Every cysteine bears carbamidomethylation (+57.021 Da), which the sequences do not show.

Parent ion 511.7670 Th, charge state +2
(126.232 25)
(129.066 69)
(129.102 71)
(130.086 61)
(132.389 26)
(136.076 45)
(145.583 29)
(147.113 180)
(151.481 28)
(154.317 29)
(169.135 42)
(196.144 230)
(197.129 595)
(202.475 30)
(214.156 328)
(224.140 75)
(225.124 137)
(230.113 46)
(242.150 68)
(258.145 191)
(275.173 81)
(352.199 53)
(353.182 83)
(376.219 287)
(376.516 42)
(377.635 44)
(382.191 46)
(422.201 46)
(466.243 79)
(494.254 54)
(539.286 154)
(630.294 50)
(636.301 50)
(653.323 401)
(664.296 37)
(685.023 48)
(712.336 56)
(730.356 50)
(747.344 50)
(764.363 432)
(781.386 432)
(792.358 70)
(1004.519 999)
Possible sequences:
1. QIQNYTQK | 99%
Modifications: none | Calculated mass: 1021.5193 Da | Backbone bonds with an ion: 6 of 7 | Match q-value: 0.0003 | Protein: Syntaxin-7 (LOC113505867, A0A7E5WVJ2) | Location: 61-68 | Species: Trichoplusia ni | Neutral mass: 1021.519 Da
Explained peaks: y1-H2O at 129.102, y1-NH3 at 130.086, imm(Y) at 136.076, y1 at 147.113, a2 at 214.156, b2-H2O at 224.140, b2-NH3 at 225.124, int(TQ) at 230.113, b2 at 242.150, y2-NH3 at 258.145, y2 at 275.173, b3-H2O at 352.199, b3-NH3 at 353.182, y3 at 376.219, y6-H2O(2+) at 382.191, b4-H2O at 466.243, y4 at 539.286, b5-NH3 at 630.294, y5-NH3 at 636.301, y5 at 653.323, b6-H2O at 730.356, y6-NH3 at 764.363, y6 at 781.386

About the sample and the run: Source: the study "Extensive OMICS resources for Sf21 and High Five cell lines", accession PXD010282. The study covers Spodoptera frugiperda and Trichoplusia ni. Sample details: strain: High Five; material: cells; extract: tryptic peptides, high pH reversed-phase prefractionated; method: MaxQuant Andromeda peak list, HCD FTMS. Enzyme: trypsin. Charge deconvolution was applied to those fragments whose charge was readable.